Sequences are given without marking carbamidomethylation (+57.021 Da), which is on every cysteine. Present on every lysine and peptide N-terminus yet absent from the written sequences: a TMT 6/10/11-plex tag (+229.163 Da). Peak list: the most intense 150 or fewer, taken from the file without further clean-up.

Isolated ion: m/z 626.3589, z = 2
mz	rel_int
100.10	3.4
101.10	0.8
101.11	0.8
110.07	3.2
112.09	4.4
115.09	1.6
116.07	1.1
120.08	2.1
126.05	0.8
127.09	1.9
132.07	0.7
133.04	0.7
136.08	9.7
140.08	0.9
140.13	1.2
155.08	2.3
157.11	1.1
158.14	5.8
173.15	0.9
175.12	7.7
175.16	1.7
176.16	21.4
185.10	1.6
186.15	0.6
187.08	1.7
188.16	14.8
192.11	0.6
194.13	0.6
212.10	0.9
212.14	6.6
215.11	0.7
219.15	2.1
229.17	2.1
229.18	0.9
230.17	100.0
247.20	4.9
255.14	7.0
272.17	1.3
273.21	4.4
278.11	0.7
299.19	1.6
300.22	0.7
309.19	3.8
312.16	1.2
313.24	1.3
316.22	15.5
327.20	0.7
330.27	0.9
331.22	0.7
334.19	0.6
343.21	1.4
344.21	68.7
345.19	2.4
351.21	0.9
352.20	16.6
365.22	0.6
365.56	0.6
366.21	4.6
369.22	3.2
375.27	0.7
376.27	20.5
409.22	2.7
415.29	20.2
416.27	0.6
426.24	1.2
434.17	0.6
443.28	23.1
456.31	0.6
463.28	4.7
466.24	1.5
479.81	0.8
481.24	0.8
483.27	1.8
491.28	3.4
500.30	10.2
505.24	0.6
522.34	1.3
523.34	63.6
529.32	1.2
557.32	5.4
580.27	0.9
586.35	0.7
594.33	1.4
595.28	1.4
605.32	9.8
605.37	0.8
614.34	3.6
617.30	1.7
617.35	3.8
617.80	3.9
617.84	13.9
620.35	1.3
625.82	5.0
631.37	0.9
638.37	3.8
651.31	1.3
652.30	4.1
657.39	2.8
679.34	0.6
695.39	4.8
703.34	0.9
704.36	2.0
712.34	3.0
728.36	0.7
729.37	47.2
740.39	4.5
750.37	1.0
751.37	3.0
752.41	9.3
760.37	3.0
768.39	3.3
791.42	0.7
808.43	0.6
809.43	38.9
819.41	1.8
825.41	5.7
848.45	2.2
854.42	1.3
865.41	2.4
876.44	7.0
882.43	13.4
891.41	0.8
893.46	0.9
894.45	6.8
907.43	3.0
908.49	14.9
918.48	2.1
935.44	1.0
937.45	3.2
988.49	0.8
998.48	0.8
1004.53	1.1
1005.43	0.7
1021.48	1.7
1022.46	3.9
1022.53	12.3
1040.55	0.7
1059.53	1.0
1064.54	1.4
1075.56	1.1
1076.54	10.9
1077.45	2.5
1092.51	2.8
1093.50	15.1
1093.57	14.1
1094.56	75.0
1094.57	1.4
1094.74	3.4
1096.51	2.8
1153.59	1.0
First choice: NVGGGDFK
ID confidence: 99%
Other candidates: none
Calculated monoisotopic mass: 1250.7025 Da
Precursor error: +0.6 ppm
Explained intensity: 52%
Bonds covered: 7 of 7
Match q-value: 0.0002
Source protein: DED domain-containing protein (NEMVEDRAFT_v1g238813, A7RJV4)
Organism: Nematostella vectensis
Ion assignments:
ion	m/z
y(1)+	376.27
y(2)+	523.34
y(3)+	638.37
y(4)+	695.39
y(5)+	752.41
y(6)+	809.43
y(7)+	908.49
b(1)+	344.21
b(2)+	443.28
b(3)+	500.30
b(4)+	557.32
b(5)+	614.34
b(6)+	729.37
b(7)+	876.44
y(3)-H2O+	620.35
y(6)-H2O+	791.42
b(6)-NH3+	712.34
a(1)+	316.22
a(2)+	415.29
a(5)+	586.35
a(7)+	848.45
precursor-H2O++	617.35
precursor-NH3++	617.84
imm(F)	120.08
cleaved tag	230.17

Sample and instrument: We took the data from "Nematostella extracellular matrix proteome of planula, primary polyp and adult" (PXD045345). Material from Nematostella vectensis was analysed. Sample conditions: material: decellularized mesoglea (extracellular matrix). Proteolysis was carried out with trypsin. Instrument for these spectra: Q Exactive.